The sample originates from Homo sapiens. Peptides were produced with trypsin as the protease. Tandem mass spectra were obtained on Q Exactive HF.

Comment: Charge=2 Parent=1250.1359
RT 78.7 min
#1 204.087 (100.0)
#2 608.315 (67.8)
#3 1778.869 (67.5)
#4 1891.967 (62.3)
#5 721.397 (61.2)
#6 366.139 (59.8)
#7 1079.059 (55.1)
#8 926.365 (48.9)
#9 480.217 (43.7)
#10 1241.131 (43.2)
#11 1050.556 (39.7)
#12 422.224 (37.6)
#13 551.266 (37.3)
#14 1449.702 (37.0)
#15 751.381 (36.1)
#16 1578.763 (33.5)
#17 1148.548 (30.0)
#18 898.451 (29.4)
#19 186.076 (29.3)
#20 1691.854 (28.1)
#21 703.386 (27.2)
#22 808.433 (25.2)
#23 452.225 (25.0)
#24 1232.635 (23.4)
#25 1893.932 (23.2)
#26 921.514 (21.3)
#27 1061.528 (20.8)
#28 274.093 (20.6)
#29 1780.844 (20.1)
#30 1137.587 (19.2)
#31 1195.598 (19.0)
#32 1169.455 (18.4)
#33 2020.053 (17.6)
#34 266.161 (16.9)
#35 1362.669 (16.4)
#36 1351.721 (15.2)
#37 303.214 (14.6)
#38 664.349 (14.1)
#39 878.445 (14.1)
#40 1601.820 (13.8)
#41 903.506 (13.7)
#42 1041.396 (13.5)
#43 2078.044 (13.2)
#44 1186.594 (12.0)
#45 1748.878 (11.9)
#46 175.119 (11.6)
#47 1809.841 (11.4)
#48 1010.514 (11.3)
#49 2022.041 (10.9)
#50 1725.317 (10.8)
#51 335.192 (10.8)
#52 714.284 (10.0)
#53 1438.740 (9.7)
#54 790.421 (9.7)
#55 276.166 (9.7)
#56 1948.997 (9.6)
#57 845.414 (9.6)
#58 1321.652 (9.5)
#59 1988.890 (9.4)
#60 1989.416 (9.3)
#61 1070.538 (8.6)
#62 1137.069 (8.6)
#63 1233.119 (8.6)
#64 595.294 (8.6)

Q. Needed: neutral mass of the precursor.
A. The expression (m/z − 1.00728) × 2 evaluates to 2498.257 Da.

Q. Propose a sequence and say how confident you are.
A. GAVDHKLSLESLTSYFSIESSTK
Estimated probability: 99%

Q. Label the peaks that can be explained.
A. 266.161 -> HK internal | 335.192 -> y3 | 422.224 -> y4 | 452.225 -> a5 | 480.217 -> b5 | 551.266 -> y5 | 608.315 -> b6 | 664.349 -> y6 | 703.386 -> b7-H2O | 721.397 -> b7 | 751.381 -> y7 | 790.421 -> b8-H2O | 808.433 -> b8 | 898.451 -> y8 | 903.506 -> b9-H2O | 921.514 -> b9 | 1010.514 -> y18^2 | 1050.556 -> b10 | 1061.528 -> y9 | 1070.538 -> y19-NH3^2 | 1079.059 -> y19^2 | 1137.587 -> b11 | 1148.548 -> y10 | 1241.131 -> parent-H2O^2 | 1351.721 -> b13 | 1362.669 -> y12 | 1438.740 -> b14 | 1449.702 -> y13 | 1578.763 -> y14 | 1601.820 -> b15 | 1691.854 -> y15 | 1748.878 -> b16 | 1778.869 -> y16 | 1891.967 -> y17 | 1948.997 -> b18 | 2020.053 -> y18 | 2078.044 -> b19

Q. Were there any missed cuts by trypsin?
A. The peptide has 1, after K6.